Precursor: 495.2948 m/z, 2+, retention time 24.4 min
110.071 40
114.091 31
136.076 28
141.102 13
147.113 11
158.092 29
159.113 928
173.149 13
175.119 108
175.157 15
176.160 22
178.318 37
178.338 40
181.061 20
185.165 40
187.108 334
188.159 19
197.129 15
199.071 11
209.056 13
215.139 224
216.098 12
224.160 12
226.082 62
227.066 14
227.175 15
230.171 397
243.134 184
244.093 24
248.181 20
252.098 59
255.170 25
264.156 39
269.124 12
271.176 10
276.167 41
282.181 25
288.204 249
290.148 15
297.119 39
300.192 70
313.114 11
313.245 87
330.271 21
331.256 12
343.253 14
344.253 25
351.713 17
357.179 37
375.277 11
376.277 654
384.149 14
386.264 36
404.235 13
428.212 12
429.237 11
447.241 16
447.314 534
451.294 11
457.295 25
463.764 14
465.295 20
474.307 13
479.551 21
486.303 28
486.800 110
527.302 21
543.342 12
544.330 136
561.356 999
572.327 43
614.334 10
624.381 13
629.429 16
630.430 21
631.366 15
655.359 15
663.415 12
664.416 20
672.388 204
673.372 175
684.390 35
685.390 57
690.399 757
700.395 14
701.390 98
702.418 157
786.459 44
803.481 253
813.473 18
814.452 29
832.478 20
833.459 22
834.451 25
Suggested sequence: SVIENAK(+229.16) - fairly confident
Monoisotopic mass: 988.5756 Da | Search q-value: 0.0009 | Precursor neutral mass: 988.575 Da | Residues whose order the peaks leave open: S1-V2
Marked peaks: 159.113 (a2); 187.108 (b2); 215.139 (internal IE-28); 216.098 (internal EN-28); 226.082 (internal EN-18); 230.171 (cleaved tag); 243.134 (internal IE); 244.093 (internal EN); 282.181 (b3-18); 300.192 (b3); 357.179 (internal IEN); 376.277 (y1); 428.212 (internal IENA); 429.237 (b4); 447.314 (y2); 543.342 (y3-18); 544.330 (y3-17); 561.356 (y3); 672.388 (y4-18); 673.372 (y4-17); 690.399 (y4); 786.459 (y5-17); 803.481 (y5)

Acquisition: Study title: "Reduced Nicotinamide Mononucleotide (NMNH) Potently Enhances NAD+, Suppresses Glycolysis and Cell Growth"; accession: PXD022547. Taxonomy: Homo sapiens. Sample conditions: material: cultured cells. The enzyme used for digestion was trypsin. MS instrument: Orbitrap Fusion Lumos | fragmentation: HCD.